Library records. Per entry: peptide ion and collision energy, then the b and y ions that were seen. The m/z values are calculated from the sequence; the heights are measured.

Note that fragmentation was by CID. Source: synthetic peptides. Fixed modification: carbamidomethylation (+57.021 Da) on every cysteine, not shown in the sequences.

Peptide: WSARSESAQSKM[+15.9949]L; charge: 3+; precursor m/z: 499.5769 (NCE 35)
[
mz: 247.636 | intensity: 2 | assignment: y4²⁺
mz: 274.119 | intensity: 8 | assignment: b2
mz: 279.137 | intensity: 20 | assignment: y2
mz: 311.665 | intensity: 24 | assignment: y5²⁺
mz: 345.156 | intensity: 2 | assignment: b3
mz: 347.184 | intensity: 10 | assignment: y6²⁺
mz: 359.169 | intensity: 5 | assignment: b6²⁺
mz: 390.700 | intensity: 9 | assignment: y7²⁺
mz: 402.685 | intensity: 7 | assignment: b7²⁺
mz: 407.232 | intensity: 31 | assignment: y3
mz: 438.204 | intensity: 31 | assignment: b8²⁺
mz: 455.221 | intensity: 8 | assignment: y8²⁺
mz: 494.264 | intensity: 55 | assignment: y4
mz: 545.749 | intensity: 9 | assignment: b10²⁺
mz: 576.788 | intensity: 11 | assignment: y10²⁺
mz: 588.289 | intensity: 17 | assignment: b5
mz: 609.797 | intensity: 34 | assignment: b11²⁺
mz: 612.306 | intensity: 68 | assignment: y11²⁺
mz: 622.323 | intensity: 60 | assignment: y5
mz: 655.822 | intensity: 100 | assignment: y12²⁺
mz: 683.314 | intensity: 37 | assignment: b12²⁺
mz: 693.360 | intensity: 13 | assignment: y6
mz: 717.331 | intensity: 9 | assignment: b6
mz: 780.392 | intensity: 10 | assignment: y7
mz: 804.363 | intensity: 6 | assignment: b7
mz: 875.401 | intensity: 10 | assignment: b8
mz: 1090.491 | intensity: 2 | assignment: b10
]

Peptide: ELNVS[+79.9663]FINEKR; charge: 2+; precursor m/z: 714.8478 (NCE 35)
[
mz: 243.134 | intensity: 5 | assignment: b2
mz: 303.214 | intensity: 83 | assignment: y2
mz: 330.195 | intensity: 2 | assignment: y5²⁺
mz: 357.177 | intensity: 90 | assignment: b3
mz: 403.730 | intensity: 1 | assignment: y6²⁺
mz: 432.257 | intensity: 21 | assignment: y3
mz: 456.245 | intensity: 27 | assignment: b4
mz: 487.229 | intensity: 42 | assignment: y7²⁺
mz: 536.763 | intensity: 35 | assignment: y8²⁺
mz: 546.299 | intensity: 76 | assignment: y4
mz: 593.784 | intensity: 78 | assignment: y9²⁺
mz: 623.244 | intensity: 4 | assignment: b5
mz: 627.792 | intensity: 5 | assignment: b10²⁺
mz: 650.326 | intensity: 41 | assignment: y10²⁺
mz: 659.383 | intensity: 56 | assignment: y5
mz: 770.312 | intensity: 6 | assignment: b6
mz: 806.452 | intensity: 100 | assignment: y6
mz: 883.396 | intensity: 5 | assignment: b7
mz: 973.450 | intensity: 80 | assignment: y7
mz: 997.439 | intensity: 1 | assignment: b8
mz: 1072.519 | intensity: 16 | assignment: y8
mz: 1126.482 | intensity: 14 | assignment: b9
mz: 1186.562 | intensity: 7 | assignment: y9
mz: 1254.577 | intensity: 4 | assignment: b10
mz: 1299.646 | intensity: 1 | assignment: y10
]

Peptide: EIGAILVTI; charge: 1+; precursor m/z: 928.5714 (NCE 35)
[
mz: 371.193 | intensity: 1 | assignment: b4
mz: 445.302 | intensity: 1 | assignment: y4
mz: 484.277 | intensity: 11 | assignment: b5
mz: 597.361 | intensity: 27 | assignment: b6
mz: 629.423 | intensity: 1 | assignment: y6
mz: 686.445 | intensity: 4 | assignment: y7
mz: 696.429 | intensity: 100 | assignment: b7
mz: 797.477 | intensity: 52 | assignment: b8
mz: 799.529 | intensity: 4 | assignment: y8
]

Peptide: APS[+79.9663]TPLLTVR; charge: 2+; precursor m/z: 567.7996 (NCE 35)
[
mz: 169.097 | intensity: 5 | assignment: b2
mz: 175.119 | intensity: 4 | assignment: y1
mz: 274.187 | intensity: 11 | assignment: y2
mz: 336.096 | intensity: 7 | assignment: b3
mz: 349.732 | intensity: 23 | assignment: y6²⁺
mz: 375.235 | intensity: 39 | assignment: y3
mz: 437.143 | intensity: 6 | assignment: b4
mz: 483.755 | intensity: 22 | assignment: y8²⁺
mz: 488.319 | intensity: 21 | assignment: y4
mz: 532.281 | intensity: 74 | assignment: y9²⁺
mz: 534.196 | intensity: 2 | assignment: b5
mz: 601.403 | intensity: 15 | assignment: y5
mz: 647.280 | intensity: 4 | assignment: b6
mz: 698.456 | intensity: 100 | assignment: y6
mz: 760.364 | intensity: 5 | assignment: b7
mz: 799.504 | intensity: 19 | assignment: y7
mz: 861.412 | intensity: 1 | assignment: b8
mz: 960.480 | intensity: 2 | assignment: b9
mz: 966.502 | intensity: 12 | assignment: y8
]

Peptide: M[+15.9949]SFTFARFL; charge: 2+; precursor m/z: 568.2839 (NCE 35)
[
mz: 235.075 | intensity: 33 | assignment: b2
mz: 279.170 | intensity: 23 | assignment: y2
mz: 327.192 | intensity: 7 | assignment: y5²⁺
mz: 377.716 | intensity: 3 | assignment: y6²⁺
mz: 382.143 | intensity: 43 | assignment: b3
mz: 429.202 | intensity: 23 | assignment: b7²⁺
mz: 435.271 | intensity: 40 | assignment: y3
mz: 451.250 | intensity: 30 | assignment: y7²⁺
mz: 483.191 | intensity: 40 | assignment: b4
mz: 494.766 | intensity: 20 | assignment: y8²⁺
mz: 502.737 | intensity: 67 | assignment: b8²⁺
mz: 506.309 | intensity: 77 | assignment: y4
mz: 630.259 | intensity: 13 | assignment: b5
mz: 653.377 | intensity: 57 | assignment: y5
mz: 701.296 | intensity: 10 | assignment: b6
mz: 754.425 | intensity: 100 | assignment: y6
mz: 857.397 | intensity: 43 | assignment: b7
mz: 901.493 | intensity: 57 | assignment: y7
mz: 988.525 | intensity: 7 | assignment: y8
mz: 1004.466 | intensity: 7 | assignment: b8
]

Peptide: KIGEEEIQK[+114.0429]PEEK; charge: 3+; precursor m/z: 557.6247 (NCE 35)
[
mz: 242.186 | intensity: 5 | assignment: b2
mz: 276.155 | intensity: 16 | assignment: y2
mz: 343.671 | intensity: 2 | assignment: b6²⁺
mz: 372.698 | intensity: 12 | assignment: y5²⁺
mz: 400.213 | intensity: 5 | assignment: b7²⁺
mz: 405.198 | intensity: 1 | assignment: y3
mz: 428.250 | intensity: 33 | assignment: b4
mz: 436.727 | intensity: 12 | assignment: y6²⁺
mz: 464.243 | intensity: 4 | assignment: b8²⁺
mz: 493.269 | intensity: 24 | assignment: y7²⁺
mz: 502.251 | intensity: 100 | assignment: y4
mz: 585.312 | intensity: 36 | assignment: b9²⁺
mz: 622.312 | intensity: 3 | assignment: y9²⁺
mz: 686.336 | intensity: 56 | assignment: b6
mz: 686.833 | intensity: 15 | assignment: y10²⁺
mz: 698.359 | intensity: 36 | assignment: b11²⁺
mz: 715.344 | intensity: 20 | assignment: y11²⁺
mz: 744.389 | intensity: 44 | assignment: y5
mz: 762.881 | intensity: 10 | assignment: b12²⁺
mz: 771.886 | intensity: 54 | assignment: y12²⁺
mz: 799.420 | intensity: 33 | assignment: b7
mz: 872.447 | intensity: 24 | assignment: y6
mz: 927.478 | intensity: 20 | assignment: b8
mz: 985.531 | intensity: 1 | assignment: y7
mz: 1169.616 | intensity: 2 | assignment: b9
]

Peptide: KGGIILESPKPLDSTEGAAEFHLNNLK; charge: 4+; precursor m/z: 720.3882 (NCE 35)
[
mz: 235.160 | intensity: 1 | assignment: b5²⁺
mz: 243.145 | intensity: 2 | assignment: b3
mz: 244.645 | intensity: 2 | assignment: y4²⁺
mz: 260.197 | intensity: 2 | assignment: y2
mz: 295.836 | intensity: 1 | assignment: y7³⁺
mz: 301.187 | intensity: 2 | assignment: y5²⁺
mz: 338.850 | intensity: 6 | assignment: y8³⁺
mz: 341.878 | intensity: 2 | assignment: b10³⁺
mz: 356.229 | intensity: 6 | assignment: b4
mz: 369.716 | intensity: 8 | assignment: y6²⁺
mz: 374.240 | intensity: 3 | assignment: y3
mz: 399.740 | intensity: 1 | assignment: b8²⁺
mz: 405.216 | intensity: 1 | assignment: y11³⁺
mz: 411.924 | intensity: 2 | assignment: b12³⁺
mz: 443.251 | intensity: 16 | assignment: y7²⁺
mz: 448.266 | intensity: 3 | assignment: b9²⁺
mz: 450.266 | intensity: 1 | assignment: b13³⁺
mz: 469.313 | intensity: 11 | assignment: b5
mz: 479.277 | intensity: 4 | assignment: b14³⁺
mz: 481.912 | intensity: 2 | assignment: y13³⁺
mz: 488.283 | intensity: 16 | assignment: y4
mz: 507.772 | intensity: 7 | assignment: y8²⁺
mz: 512.313 | intensity: 3 | assignment: b10²⁺
mz: 512.959 | intensity: 4 | assignment: b15³⁺
mz: 543.291 | intensity: 12 | assignment: y9²⁺
mz: 549.265 | intensity: 4 | assignment: y15³⁺
mz: 555.973 | intensity: 3 | assignment: b16³⁺
mz: 560.840 | intensity: 6 | assignment: b11²⁺
mz: 574.981 | intensity: 12 | assignment: b17³⁺
mz: 578.809 | intensity: 9 | assignment: y10²⁺
mz: 582.397 | intensity: 13 | assignment: b6
mz: 586.960 | intensity: 16 | assignment: y16³⁺
mz: 598.660 | intensity: 10 | assignment: b18³⁺
mz: 601.367 | intensity: 28 | assignment: y5
mz: 607.320 | intensity: 23 | assignment: y11²⁺
mz: 617.382 | intensity: 9 | assignment: b12²⁺
mz: 619.311 | intensity: 14 | assignment: y17³⁺
mz: 622.339 | intensity: 7 | assignment: b19³⁺
mz: 662.009 | intensity: 22 | assignment: y18³⁺
mz: 665.353 | intensity: 6 | assignment: b20³⁺
mz: 671.841 | intensity: 11 | assignment: y12²⁺
mz: 674.895 | intensity: 28 | assignment: b13²⁺
mz: 694.360 | intensity: 24 | assignment: y19³⁺
mz: 711.440 | intensity: 93 | assignment: b7
mz: 714.376 | intensity: 2 | assignment: b21³⁺
mz: 723.371 | intensity: 2 | assignment: y20³⁺
mz: 738.426 | intensity: 29 | assignment: y6
mz: 760.062 | intensity: 16 | assignment: b22³⁺
mz: 765.881 | intensity: 14 | assignment: y14²⁺
mz: 766.385 | intensity: 18 | assignment: y21³⁺
mz: 768.935 | intensity: 7 | assignment: b15²⁺
mz: 798.472 | intensity: 47 | assignment: b8
mz: 804.080 | intensity: 24 | assignment: y22³⁺
mz: 823.394 | intensity: 24 | assignment: y15²⁺
mz: 833.457 | intensity: 16 | assignment: b16²⁺
mz: 835.771 | intensity: 18 | assignment: b24³⁺
mz: 841.774 | intensity: 40 | assignment: y23³⁺
mz: 861.967 | intensity: 14 | assignment: b17²⁺
mz: 873.785 | intensity: 20 | assignment: b25³⁺
mz: 879.469 | intensity: 11 | assignment: y24³⁺
mz: 879.936 | intensity: 59 | assignment: y16²⁺
mz: 885.494 | intensity: 37 | assignment: y7
mz: 895.525 | intensity: 10 | assignment: b9
mz: 897.486 | intensity: 22 | assignment: b18²⁺
mz: 898.476 | intensity: 16 | assignment: y25³⁺
mz: 911.480 | intensity: 44 | assignment: b26³⁺
mz: 917.484 | intensity: 96 | assignment: y26³⁺
mz: 928.463 | intensity: 100 | assignment: y17²⁺
mz: 933.004 | intensity: 11 | assignment: b19²⁺
mz: 992.510 | intensity: 6 | assignment: y18²⁺
mz: 997.526 | intensity: 29 | assignment: b20²⁺
mz: 1014.537 | intensity: 19 | assignment: y8
mz: 1023.620 | intensity: 18 | assignment: b10
mz: 1041.037 | intensity: 7 | assignment: y19²⁺
mz: 1071.060 | intensity: 13 | assignment: b21²⁺
mz: 1084.553 | intensity: 7 | assignment: y20²⁺
mz: 1085.574 | intensity: 18 | assignment: y9
mz: 1139.589 | intensity: 6 | assignment: b22²⁺
mz: 1149.074 | intensity: 3 | assignment: y21²⁺
mz: 1156.611 | intensity: 4 | assignment: y10
mz: 1196.131 | intensity: 4 | assignment: b23²⁺
mz: 1205.616 | intensity: 2 | assignment: y22²⁺
mz: 1213.632 | intensity: 9 | assignment: y11
mz: 1310.174 | intensity: 1 | assignment: b25²⁺
mz: 1342.675 | intensity: 2 | assignment: y12
]

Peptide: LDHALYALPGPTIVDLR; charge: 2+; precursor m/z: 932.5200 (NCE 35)
[
mz: 288.203 | intensity: 2 | assignment: y2
mz: 437.214 | intensity: 2 | assignment: b4
mz: 550.298 | intensity: 5 | assignment: b5
mz: 713.362 | intensity: 11 | assignment: b6
mz: 784.399 | intensity: 21 | assignment: b7
mz: 813.483 | intensity: 2 | assignment: y7
mz: 818.464 | intensity: 5 | assignment: y15²⁺
mz: 870.504 | intensity: 4 | assignment: y8
mz: 897.483 | intensity: 77 | assignment: b8
mz: 967.557 | intensity: 100 | assignment: y9
mz: 994.536 | intensity: 2 | assignment: b9
mz: 1051.557 | intensity: 2 | assignment: b10
mz: 1080.641 | intensity: 17 | assignment: y10
mz: 1151.678 | intensity: 16 | assignment: y11
mz: 1314.742 | intensity: 13 | assignment: y12
mz: 1362.742 | intensity: 2 | assignment: b13
mz: 1427.826 | intensity: 5 | assignment: y13
mz: 1461.810 | intensity: 1 | assignment: b14
mz: 1498.863 | intensity: 2 | assignment: y14
mz: 1576.837 | intensity: 4 | assignment: b15
]

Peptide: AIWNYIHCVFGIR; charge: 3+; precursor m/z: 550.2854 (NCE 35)
[
mz: 185.128 | intensity: 3 | assignment: b2
mz: 345.224 | intensity: 4 | assignment: y3
mz: 371.208 | intensity: 1 | assignment: b3
mz: 444.729 | intensity: 5 | assignment: y7²⁺
mz: 485.251 | intensity: 3 | assignment: b4
mz: 492.293 | intensity: 8 | assignment: y4
mz: 501.271 | intensity: 11 | assignment: y8²⁺
mz: 529.747 | intensity: 3 | assignment: b8²⁺
mz: 579.282 | intensity: 4 | assignment: b9²⁺
mz: 582.803 | intensity: 4 | assignment: y9²⁺
mz: 639.824 | intensity: 9 | assignment: y10²⁺
mz: 648.314 | intensity: 3 | assignment: b5
mz: 652.816 | intensity: 1 | assignment: b10²⁺
mz: 732.864 | intensity: 100 | assignment: y11²⁺
mz: 761.398 | intensity: 1 | assignment: b6
]

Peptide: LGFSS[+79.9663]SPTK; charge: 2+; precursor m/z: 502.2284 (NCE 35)
[
mz: 147.113 | intensity: 5 | assignment: y1
mz: 171.113 | intensity: 18 | assignment: b2
mz: 216.626 | intensity: 3 | assignment: y4²⁺
mz: 248.160 | intensity: 13 | assignment: y2
mz: 300.125 | intensity: 2 | assignment: y5²⁺
mz: 318.181 | intensity: 24 | assignment: b3
mz: 343.641 | intensity: 4 | assignment: y6²⁺
mz: 345.213 | intensity: 18 | assignment: y3
mz: 405.213 | intensity: 10 | assignment: b4
mz: 417.176 | intensity: 100 | assignment: y7²⁺
mz: 432.245 | intensity: 28 | assignment: y4
mz: 445.686 | intensity: 18 | assignment: y8²⁺
mz: 599.244 | intensity: 19 | assignment: y5
mz: 659.244 | intensity: 3 | assignment: b6
mz: 686.276 | intensity: 35 | assignment: y6
mz: 756.296 | intensity: 3 | assignment: b7
mz: 833.344 | intensity: 43 | assignment: y7
mz: 857.344 | intensity: 11 | assignment: b8
mz: 890.366 | intensity: 42 | assignment: y8
]

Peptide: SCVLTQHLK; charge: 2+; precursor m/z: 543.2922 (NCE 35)
[
mz: 248.070 | intensity: 37 | assignment: b2
mz: 260.197 | intensity: 9 | assignment: y2
mz: 347.138 | intensity: 40 | assignment: b3
mz: 397.256 | intensity: 13 | assignment: y3
mz: 419.761 | intensity: 7 | assignment: y7²⁺
mz: 460.222 | intensity: 12 | assignment: b4
mz: 470.239 | intensity: 1 | assignment: b8²⁺
mz: 499.776 | intensity: 12 | assignment: y8²⁺
mz: 525.314 | intensity: 23 | assignment: y4
mz: 561.270 | intensity: 4 | assignment: b5
mz: 626.362 | intensity: 72 | assignment: y5
mz: 689.329 | intensity: 2 | assignment: b6
mz: 739.446 | intensity: 100 | assignment: y6
mz: 826.388 | intensity: 15 | assignment: b7
mz: 838.515 | intensity: 88 | assignment: y7
mz: 939.472 | intensity: 23 | assignment: b8
]

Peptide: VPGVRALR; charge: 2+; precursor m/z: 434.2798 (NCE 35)
[
mz: 175.119 | intensity: 27 | assignment: y1
mz: 197.128 | intensity: 3 | assignment: b2
mz: 254.150 | intensity: 2 | assignment: b3
mz: 288.203 | intensity: 2 | assignment: y2
mz: 307.708 | intensity: 3 | assignment: y5²⁺
mz: 336.219 | intensity: 20 | assignment: y6²⁺
mz: 347.224 | intensity: 2 | assignment: b7²⁺
mz: 353.218 | intensity: 2 | assignment: b4
mz: 359.240 | intensity: 8 | assignment: y3
mz: 384.746 | intensity: 100 | assignment: y7²⁺
mz: 509.319 | intensity: 3 | assignment: b5
mz: 515.341 | intensity: 2 | assignment: y4
mz: 580.357 | intensity: 3 | assignment: b6
mz: 671.431 | intensity: 6 | assignment: y6
mz: 693.441 | intensity: 36 | assignment: b7
mz: 768.484 | intensity: 3 | assignment: y7
]

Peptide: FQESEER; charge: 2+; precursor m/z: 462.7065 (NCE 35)
[
mz: 175.119 | intensity: 7 | assignment: y1
mz: 260.622 | intensity: 2 | assignment: y4²⁺
mz: 276.134 | intensity: 40 | assignment: b2
mz: 304.162 | intensity: 10 | assignment: y2
mz: 325.143 | intensity: 1 | assignment: y5²⁺
mz: 389.172 | intensity: 8 | assignment: y6²⁺
mz: 405.177 | intensity: 11 | assignment: b3
mz: 433.204 | intensity: 4 | assignment: y3
mz: 492.209 | intensity: 1 | assignment: b4
mz: 520.236 | intensity: 20 | assignment: y4
mz: 621.251 | intensity: 3 | assignment: b5
mz: 649.279 | intensity: 100 | assignment: y5
mz: 750.294 | intensity: 10 | assignment: b6
mz: 777.337 | intensity: 4 | assignment: y6
]

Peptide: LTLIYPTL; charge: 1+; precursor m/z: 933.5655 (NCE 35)
[
mz: 328.223 | intensity: 4 | assignment: b3
mz: 330.202 | intensity: 20 | assignment: y3
mz: 441.307 | intensity: 8 | assignment: b4
mz: 493.266 | intensity: 52 | assignment: y4
mz: 604.370 | intensity: 100 | assignment: b5
mz: 606.350 | intensity: 10 | assignment: y5
mz: 701.423 | intensity: 28 | assignment: b6
mz: 719.434 | intensity: 6 | assignment: y6
mz: 802.471 | intensity: 31 | assignment: b7
mz: 820.482 | intensity: 4 | assignment: y7
]